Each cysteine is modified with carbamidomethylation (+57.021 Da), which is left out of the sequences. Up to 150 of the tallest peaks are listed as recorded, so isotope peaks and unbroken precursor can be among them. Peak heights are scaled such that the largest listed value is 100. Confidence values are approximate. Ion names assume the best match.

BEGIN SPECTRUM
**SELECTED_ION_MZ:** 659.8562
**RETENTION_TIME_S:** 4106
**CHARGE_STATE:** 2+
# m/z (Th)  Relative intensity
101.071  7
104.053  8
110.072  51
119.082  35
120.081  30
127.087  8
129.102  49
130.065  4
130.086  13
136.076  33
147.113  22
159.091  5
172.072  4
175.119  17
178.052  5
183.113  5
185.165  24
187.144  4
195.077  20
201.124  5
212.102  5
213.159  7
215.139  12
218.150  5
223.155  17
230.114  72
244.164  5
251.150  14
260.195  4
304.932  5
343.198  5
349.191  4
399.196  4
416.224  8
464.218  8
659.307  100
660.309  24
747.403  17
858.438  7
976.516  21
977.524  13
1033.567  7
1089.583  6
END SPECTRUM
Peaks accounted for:
147.113: y1
218.150: y2
349.191: y3
464.218: y4
747.403: y7
976.516: y9
230.114: b2
343.198: b3
129.102: y1-H2O
130.086: y1-NH3
201.124: y2-NH3
858.438: y8-NH3
212.102: b2-H2O
101.071: immonium Q
104.053: immonium M
977.524: y9 M+1
Interpretation: TQITQGLLDMAK
Assignment confidence: near certain, 99%
Next best: none found
Protein: Uncharacterized protein (DPMN_010547, A0A9D4N1Q0)
Protein positions: 251-262
Protein's organism: Dreissena polymorpha
Neutral mass: 1317.698 Da
Residues the ladder does not order: T1-Q2, T4-Q5, G6-L8

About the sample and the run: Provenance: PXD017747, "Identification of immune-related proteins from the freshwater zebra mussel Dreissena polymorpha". Species: Dreissena polymorpha. The proteins had been digested by trypsin. What were the spectra measured on? Q Exactive HF.